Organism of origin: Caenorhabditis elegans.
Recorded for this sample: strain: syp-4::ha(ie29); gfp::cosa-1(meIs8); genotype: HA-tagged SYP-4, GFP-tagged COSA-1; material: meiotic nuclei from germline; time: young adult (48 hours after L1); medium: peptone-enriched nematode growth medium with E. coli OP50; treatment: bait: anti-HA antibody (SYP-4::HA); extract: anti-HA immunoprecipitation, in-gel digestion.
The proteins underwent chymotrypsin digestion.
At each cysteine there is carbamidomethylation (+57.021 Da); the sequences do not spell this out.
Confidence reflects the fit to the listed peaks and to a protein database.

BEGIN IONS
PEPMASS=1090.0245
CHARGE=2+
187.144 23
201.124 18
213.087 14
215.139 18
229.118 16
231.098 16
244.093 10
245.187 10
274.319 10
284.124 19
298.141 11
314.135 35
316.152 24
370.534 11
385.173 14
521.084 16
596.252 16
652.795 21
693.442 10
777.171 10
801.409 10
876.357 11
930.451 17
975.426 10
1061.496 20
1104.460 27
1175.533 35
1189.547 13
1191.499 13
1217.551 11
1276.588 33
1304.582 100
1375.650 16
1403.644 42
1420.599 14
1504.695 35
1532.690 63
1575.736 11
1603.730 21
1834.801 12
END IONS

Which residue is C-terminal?
Residue: leucine or isoleucine (L/I).

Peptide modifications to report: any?
None.

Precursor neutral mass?
Neutral mass = 2 × (m/z − 1.00728) = 2178.034 Da.

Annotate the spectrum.
y2 245.187
b2 201.124
b3 316.152
b7 801.409
b8 930.451
b9 1061.496
b10 1175.533
b11 1304.582
b11^2 652.795
b12 1403.644
b13 1532.690
b14 1603.730
b3-H2O 298.141
a11 1276.588
a12 1375.650
a13 1504.695
a14 1575.736
int TL-CO 187.144
int TE-H2O 213.087
int TL 215.139
int DI 229.118
int TE 231.098
int NE 244.093

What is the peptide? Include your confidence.
ISDISEREMNEVEATETLL (99%)

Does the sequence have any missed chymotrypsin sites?
n = 1; after L18.

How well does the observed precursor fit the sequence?
By calculation the m/z is 1090.0254, which means an error of -0.8 ppm.

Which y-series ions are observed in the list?
y2.